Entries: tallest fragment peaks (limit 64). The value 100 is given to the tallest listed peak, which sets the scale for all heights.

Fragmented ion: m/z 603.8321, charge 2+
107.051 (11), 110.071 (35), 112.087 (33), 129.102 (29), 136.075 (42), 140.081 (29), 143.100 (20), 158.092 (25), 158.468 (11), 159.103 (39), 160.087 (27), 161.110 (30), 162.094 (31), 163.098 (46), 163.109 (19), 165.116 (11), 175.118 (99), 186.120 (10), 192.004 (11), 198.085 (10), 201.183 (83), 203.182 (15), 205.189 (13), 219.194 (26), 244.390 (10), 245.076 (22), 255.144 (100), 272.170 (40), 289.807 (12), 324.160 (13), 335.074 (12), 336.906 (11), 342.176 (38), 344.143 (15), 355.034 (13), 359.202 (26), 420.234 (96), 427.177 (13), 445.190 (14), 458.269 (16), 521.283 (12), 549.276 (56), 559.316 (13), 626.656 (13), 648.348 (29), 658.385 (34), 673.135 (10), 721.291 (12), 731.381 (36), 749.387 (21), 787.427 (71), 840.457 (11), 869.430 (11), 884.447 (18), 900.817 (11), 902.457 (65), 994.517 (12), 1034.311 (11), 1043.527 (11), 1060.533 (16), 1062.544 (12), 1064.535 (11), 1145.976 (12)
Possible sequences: {"[iTRAQ8plex]-DEVTVSPR": 0.99}
Mods: an iTRAQ 8-plex tag on the N-terminus | Calculated monoisotopic mass: 1205.6559 Da | Backbone bonds with an ion: 7 of 7 | Precursor neutral mass: 1205.650 Da | Stretches of unproven order: none
Explained peaks:
ion	m/z
immonium R-NH3	112.09
y1-NH3	158.09
y1	175.12
y2-NH3	255.14
y2	272.17
y3-NH3	342.18
y3	359.20
b1	420.23
y4	458.27
a2	521.28
b2	549.28
y5	559.32
b3	648.35
y6	658.39
b4-H2O	731.38
b4	749.39
y7	787.43

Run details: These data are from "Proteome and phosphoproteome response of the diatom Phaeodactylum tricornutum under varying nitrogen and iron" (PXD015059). Organism(s): Phaeodactylum tricornutum. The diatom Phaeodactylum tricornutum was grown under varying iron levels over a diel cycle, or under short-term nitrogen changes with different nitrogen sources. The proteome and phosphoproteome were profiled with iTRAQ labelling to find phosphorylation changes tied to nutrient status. The protease used was trypsin. The measurements were made on LTQ Orbitrap Velos.